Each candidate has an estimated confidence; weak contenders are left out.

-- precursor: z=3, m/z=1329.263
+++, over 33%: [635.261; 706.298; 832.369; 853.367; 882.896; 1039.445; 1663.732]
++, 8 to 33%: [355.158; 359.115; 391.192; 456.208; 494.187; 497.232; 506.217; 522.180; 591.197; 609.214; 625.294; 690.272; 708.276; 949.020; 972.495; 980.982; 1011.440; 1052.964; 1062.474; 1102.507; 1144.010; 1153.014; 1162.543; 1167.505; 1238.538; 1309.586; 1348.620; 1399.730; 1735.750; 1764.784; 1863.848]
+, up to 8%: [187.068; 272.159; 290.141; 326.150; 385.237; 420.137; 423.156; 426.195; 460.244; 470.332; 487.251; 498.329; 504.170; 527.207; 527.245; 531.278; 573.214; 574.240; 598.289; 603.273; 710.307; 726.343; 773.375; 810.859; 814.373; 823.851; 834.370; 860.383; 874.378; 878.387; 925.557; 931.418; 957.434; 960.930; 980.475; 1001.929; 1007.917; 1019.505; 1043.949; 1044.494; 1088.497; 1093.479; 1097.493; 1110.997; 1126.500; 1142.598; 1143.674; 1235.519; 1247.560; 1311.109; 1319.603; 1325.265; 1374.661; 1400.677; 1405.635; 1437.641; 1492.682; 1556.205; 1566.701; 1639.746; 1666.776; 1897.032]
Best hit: DADGYSVGLGHYLGSGN(deam)AGAGTTVTPEQAAQWFAEDTDR, 0.95
PTMs: deamidation on N17 | Calculated monoisotopic mass: 3984.7674 Da | Cleavages seen: 29 of 38 | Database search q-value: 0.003 | Observed mass: 3984.767 Da
Peak assignments:
187.068 b2
290.141 y2
355.158 PEQ internal
359.115 b4
391.192 y3
426.195 PEQA internal
456.208 TPEQ internal
494.187 a5
497.232 PEQAA internal
504.170 b5-H2O
506.217 y4
522.180 b5
591.197 b6-H2O
609.214 b6
625.294 PEQAAQ internal
635.261 y5
690.272 b7-H2O
706.298 y6
708.276 b7
710.307 y12-H2O²⁺
823.851 b17-H2O²⁺
832.369 y14²⁺
853.367 y7
860.383 b9-H2O
874.378 y15-NH3²⁺
878.387 b9
882.896 y15²⁺
960.930 b21²⁺
1011.440 b22²⁺
1039.445 y8
1052.964 b23-H2O²⁺
1088.497 y20-H2O²⁺
1097.493 y20²⁺
1102.507 b24-H2O²⁺
1153.014 b25-H2O²⁺
1167.505 y9
1235.519 b12
1238.538 y10
1247.560 y24²⁺
1309.586 y11
1319.603 y26²⁺
1348.620 b13
1405.635 b14
1437.641 y12
1492.682 b15
1566.701 y13
1639.746 y32²⁺
1663.732 y14
1735.750 b18
1764.784 y15
1863.848 b20

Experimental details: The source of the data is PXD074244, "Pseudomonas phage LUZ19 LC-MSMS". The sample originates from Pseudomonas phage LUZ19. The peptides result from digestion with trypsin. What were the spectra measured on? impact II.